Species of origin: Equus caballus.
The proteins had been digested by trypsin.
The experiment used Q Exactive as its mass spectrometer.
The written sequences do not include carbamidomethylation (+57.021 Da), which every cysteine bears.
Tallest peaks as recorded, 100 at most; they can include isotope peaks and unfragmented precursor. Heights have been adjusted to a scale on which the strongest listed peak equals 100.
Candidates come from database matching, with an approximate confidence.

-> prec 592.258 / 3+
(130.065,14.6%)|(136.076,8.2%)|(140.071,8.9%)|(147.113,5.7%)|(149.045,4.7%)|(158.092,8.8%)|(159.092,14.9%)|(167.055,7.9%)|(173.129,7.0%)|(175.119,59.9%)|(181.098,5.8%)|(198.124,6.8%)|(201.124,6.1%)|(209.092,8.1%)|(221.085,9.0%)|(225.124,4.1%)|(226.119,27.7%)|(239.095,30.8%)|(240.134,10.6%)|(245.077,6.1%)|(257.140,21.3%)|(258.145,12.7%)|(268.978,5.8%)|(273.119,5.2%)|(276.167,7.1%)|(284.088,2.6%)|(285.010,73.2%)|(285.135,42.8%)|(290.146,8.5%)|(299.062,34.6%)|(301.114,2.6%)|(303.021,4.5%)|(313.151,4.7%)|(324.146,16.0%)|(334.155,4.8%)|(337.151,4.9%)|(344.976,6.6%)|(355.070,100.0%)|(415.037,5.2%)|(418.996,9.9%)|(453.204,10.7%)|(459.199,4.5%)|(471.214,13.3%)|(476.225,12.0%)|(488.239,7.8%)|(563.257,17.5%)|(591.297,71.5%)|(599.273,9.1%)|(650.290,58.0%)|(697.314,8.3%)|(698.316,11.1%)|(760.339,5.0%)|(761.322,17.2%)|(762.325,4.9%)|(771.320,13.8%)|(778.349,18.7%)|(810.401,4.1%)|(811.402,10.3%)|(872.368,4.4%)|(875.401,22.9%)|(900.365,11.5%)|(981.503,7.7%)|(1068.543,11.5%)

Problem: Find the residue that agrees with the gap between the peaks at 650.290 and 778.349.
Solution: The peaks are 128.059 apart, matching glutamine (Q) with residue mass 128.059.

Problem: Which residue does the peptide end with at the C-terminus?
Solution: Residue: arginine (R).

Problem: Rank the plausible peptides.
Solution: HFWQGDEPQSSWDR (99%)

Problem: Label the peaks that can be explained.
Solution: 175.119 (y(1)), 650.290 (y(5)), 285.135 (b(2)), 226.119 (PQ internal), 875.401 (y(7)), 257.140 (a(2)), 778.349 (y(6)), 563.257 (y(4)), 761.322 (y(6)-NH3), 159.092 (immonium W), 771.320 (b(6)), 471.214 (b(3)), 476.225 (y(3)), 900.365 (b(7)), 453.204 (b(3)-H2O), 599.273 (b(4)), 158.092 (y(1)-NH3), 290.146 (y(2)), 198.124 (PQ-CO internal), 245.077 (DE internal), 273.119 (y(2)-NH3), 760.339 (y(6)-H2O), 762.325 (y(6)-NH3 isotope), 334.155 (FW internal), 313.151 (PQS internal), 459.199 (y(3)-NH3), 872.368 (a(7)), 301.114 (QGD internal)

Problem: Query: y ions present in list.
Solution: y1, y2, y3, y4, y5, y6 and y7.

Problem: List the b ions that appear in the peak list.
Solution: b2, b3, b4, b6 and b7.

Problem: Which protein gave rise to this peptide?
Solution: Apolipoprotein A-I (APOA1, A0A9L0RR06), residues 20 to 33.

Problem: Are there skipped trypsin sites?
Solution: None present.